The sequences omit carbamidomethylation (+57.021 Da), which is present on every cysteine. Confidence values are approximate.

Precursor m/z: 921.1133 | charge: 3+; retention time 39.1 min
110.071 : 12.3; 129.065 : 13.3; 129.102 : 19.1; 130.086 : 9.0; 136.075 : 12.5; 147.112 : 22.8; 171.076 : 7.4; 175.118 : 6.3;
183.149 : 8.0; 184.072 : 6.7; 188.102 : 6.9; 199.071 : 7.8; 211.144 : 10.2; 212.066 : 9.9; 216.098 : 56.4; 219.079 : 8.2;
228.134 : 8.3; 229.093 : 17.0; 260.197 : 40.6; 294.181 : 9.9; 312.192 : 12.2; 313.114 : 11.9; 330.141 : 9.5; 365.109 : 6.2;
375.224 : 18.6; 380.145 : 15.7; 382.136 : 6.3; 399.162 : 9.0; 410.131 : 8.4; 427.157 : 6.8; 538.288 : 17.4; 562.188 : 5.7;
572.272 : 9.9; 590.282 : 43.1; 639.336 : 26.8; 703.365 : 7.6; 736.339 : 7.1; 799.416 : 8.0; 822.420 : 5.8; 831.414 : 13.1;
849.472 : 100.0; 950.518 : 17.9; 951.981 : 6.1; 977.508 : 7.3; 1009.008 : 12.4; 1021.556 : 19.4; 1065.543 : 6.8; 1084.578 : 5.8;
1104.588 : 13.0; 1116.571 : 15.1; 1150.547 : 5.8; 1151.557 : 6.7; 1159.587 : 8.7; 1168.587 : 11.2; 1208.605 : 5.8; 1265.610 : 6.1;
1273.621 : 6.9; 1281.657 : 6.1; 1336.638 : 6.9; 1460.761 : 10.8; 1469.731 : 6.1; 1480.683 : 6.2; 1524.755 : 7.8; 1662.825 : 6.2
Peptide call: TNNNSTLNLQHGGEIM[Oxidation]ATPLTYDIK [probable, 90%]
Mods: oxidation on M16; Calculated mass: 2760.3389 Da; Intensity explained: 80%; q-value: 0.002; Residues the ladder does not order: T1-N2, S5-T6, L9-Q10, G12-E14, P19-L20
Matched peaks:
110.071 : 12.3 [Imm-H]; 129.065 : 13.3 [?]; 129.102 : 19.1 [y1-H2O]; 130.086 : 9.0 [y1-NH3]; 136.075 : 12.5 [Imm-Y]; 147.112 : 22.8 [y1]; 171.076 : 7.4 [?]; 175.118 : 6.3 [?];
183.149 : 8.0 [PL-CO internal]; 184.072 : 6.7 [?]; 188.102 : 6.9 [a2]; 199.071 : 7.8 [b2-NH3]; 211.144 : 10.2 [PL internal]; 212.066 : 9.9 [?]; 216.098 : 56.4 [b2]; 219.079 : 8.2 [M[Oxidation]A internal];
228.134 : 8.3 [LN internal]; 229.093 : 17.0 [NN internal]; 260.197 : 40.6 [y2]; 294.181 : 9.9 [TPL-H2O internal]; 312.192 : 12.2 [TPL internal]; 313.114 : 11.9 [b3-NH3]; 330.141 : 9.5 [b3]; 365.109 : 6.2 [?];
375.224 : 18.6 [y3]; 380.145 : 15.7 [TYD internal]; 382.136 : 6.3 [?]; 399.162 : 9.0 [?]; 410.131 : 8.4 [?]; 427.157 : 6.8 [b4-NH3]; 538.288 : 17.4 [y4]; 562.188 : 5.7 [?];
572.272 : 9.9 [?]; 590.282 : 43.1 [PLTYD internal]; 639.336 : 26.8 [y5]; 703.365 : 7.6 [PLTYDI internal]; 736.339 : 7.1 [?]; 799.416 : 8.0 [y15-CH4SO++]; 822.420 : 5.8 [?]; 831.414 : 13.1 [y15++];
849.472 : 100.0 [y7]; 950.518 : 17.9 [y8]; 951.981 : 6.1 [y17++]; 977.508 : 7.3 [?]; 1009.008 : 12.4 [y18++]; 1021.556 : 19.4 [y9]; 1065.543 : 6.8 [y19++]; 1084.578 : 5.8 [?];
1104.588 : 13.0 [y10-CH4SO]; 1116.571 : 15.1 [?]; 1150.547 : 5.8 [?]; 1151.557 : 6.7 [y10-NH3]; 1159.587 : 8.7 [y21++]; 1168.587 : 11.2 [y10]; 1208.605 : 5.8 [?]; 1265.610 : 6.1 [?];
1273.621 : 6.9 [y23++]; 1281.657 : 6.1 [y11]; 1336.638 : 6.9 [?]; 1460.761 : 10.8 [y14-CH4SO]; 1469.731 : 6.1 [?]; 1480.683 : 6.2 [b14]; 1524.755 : 7.8 [y14]; 1662.825 : 6.2 [?]

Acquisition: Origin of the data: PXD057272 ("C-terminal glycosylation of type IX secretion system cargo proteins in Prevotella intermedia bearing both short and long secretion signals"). Sample species: Prevotella intermedia ATCC 25611 = DSM 20706. Sample details: strain: ATCC 25611; medium: brain-heart infusion and tryptic soy broth with hemin, vitamin K and cysteine; time: 24 h growth. Enzyme used for proteolysis: trypsin. The instrument in this experiment was Orbitrap Fusion Lumos.